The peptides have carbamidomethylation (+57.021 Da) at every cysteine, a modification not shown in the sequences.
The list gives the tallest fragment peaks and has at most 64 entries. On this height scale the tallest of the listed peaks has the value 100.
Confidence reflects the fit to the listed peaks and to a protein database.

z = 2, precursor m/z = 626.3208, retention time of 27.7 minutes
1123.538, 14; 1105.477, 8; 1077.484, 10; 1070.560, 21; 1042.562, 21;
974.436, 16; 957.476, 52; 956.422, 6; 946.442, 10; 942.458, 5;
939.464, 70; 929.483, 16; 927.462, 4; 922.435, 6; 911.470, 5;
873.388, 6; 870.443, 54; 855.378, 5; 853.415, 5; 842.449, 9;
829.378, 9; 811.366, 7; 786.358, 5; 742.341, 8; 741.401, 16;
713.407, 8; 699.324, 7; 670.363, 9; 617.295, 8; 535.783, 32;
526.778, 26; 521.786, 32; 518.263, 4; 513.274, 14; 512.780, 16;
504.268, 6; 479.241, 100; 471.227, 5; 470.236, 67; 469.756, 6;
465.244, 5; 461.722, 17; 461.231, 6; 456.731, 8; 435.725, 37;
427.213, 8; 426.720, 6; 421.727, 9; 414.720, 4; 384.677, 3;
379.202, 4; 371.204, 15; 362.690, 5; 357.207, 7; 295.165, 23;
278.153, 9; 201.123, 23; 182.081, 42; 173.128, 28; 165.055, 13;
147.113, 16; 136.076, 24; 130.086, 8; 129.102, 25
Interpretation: KPRSSNAESLY
ID confidence: almost certain, 99%
Could also be: n/a
Modifications: none
Molecular formula: C53H86N16O19
Calculated monoisotopic mass: 1250.6255 Da
Precursor error: +1.2 ppm
Explained intensity: 68%
Bond coverage: 6 of 10
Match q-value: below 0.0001
Taxon: Trichoplusia ni
Ions assigned: {"479.241": "b9^2", "939.464": "b9-H2O", "470.236": "b9-H2O^2", "870.443": "b8", "957.476": "b9", "182.081": "y1", "435.725": "b8^2", "535.783": "b10^2", "173.128": "int. SL-CO", "526.778": "b10-H2O^2", "136.076": "imm. Y", "201.123": "int. SL", "295.165": "y2", "1042.562": "a10", "1070.560": "b10", "929.483": "a9", "741.401": "b7", "371.204": "b7^2", "1123.538": "y10", "842.449": "a8", "670.363": "b6", "427.213": "b8-NH3^2", "713.407": "a7", "426.720": "b8-H2O^2", "362.690": "b7-NH3^2", "853.415": "b8-NH3"}

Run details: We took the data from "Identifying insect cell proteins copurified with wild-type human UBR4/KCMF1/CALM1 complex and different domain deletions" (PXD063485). The biological material was derived from Trichoplusia ni. The peptides come from proteins digested with trypsin. Run on Orbitrap Exploris 480, fragmented with HCD.